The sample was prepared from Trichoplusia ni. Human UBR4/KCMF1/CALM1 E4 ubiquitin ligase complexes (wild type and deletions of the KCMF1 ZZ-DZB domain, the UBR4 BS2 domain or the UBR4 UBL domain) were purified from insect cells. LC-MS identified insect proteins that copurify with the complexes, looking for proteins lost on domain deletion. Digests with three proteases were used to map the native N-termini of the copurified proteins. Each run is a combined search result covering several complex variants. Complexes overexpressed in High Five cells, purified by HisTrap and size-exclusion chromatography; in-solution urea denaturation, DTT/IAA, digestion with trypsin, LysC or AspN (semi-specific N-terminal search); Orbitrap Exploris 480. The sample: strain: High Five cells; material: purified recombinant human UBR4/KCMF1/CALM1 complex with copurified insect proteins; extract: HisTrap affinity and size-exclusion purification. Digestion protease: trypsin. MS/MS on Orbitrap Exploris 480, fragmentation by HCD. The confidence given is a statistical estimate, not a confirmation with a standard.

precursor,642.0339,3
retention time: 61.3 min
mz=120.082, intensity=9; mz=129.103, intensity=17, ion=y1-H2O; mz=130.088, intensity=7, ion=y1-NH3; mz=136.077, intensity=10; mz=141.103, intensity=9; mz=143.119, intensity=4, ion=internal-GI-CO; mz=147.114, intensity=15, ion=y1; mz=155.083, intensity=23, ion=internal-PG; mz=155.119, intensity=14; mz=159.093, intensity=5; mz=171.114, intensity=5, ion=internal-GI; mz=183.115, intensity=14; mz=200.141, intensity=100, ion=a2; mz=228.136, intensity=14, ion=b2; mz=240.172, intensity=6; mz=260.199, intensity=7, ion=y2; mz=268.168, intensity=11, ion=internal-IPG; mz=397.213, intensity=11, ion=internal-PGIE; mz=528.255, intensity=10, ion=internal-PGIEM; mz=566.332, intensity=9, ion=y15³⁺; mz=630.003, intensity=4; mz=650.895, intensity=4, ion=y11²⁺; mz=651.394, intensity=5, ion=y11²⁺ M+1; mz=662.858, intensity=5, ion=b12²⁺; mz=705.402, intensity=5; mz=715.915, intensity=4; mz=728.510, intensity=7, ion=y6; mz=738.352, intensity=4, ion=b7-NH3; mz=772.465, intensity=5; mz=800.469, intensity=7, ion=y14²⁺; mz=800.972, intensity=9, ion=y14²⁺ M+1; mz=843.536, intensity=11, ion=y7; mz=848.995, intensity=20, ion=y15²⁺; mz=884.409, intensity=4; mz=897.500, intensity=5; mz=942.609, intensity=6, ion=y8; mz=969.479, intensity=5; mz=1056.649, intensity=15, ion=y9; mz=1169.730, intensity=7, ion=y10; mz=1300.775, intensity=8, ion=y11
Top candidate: NIPGIEMLNVDKLNLLK
P(correct): 99%
Molecular formula: C86H150N22O25S; Cleavages seen: 11 of 16; Protein: 60S ribosomal protein L4 (LOC113508986, A0A7E5X5U8); Organism: Trichoplusia ni; Precursor neutral mass: 1923.080 Da; Residues the ladder does not order: N1-I2, G4-E6, L13-L15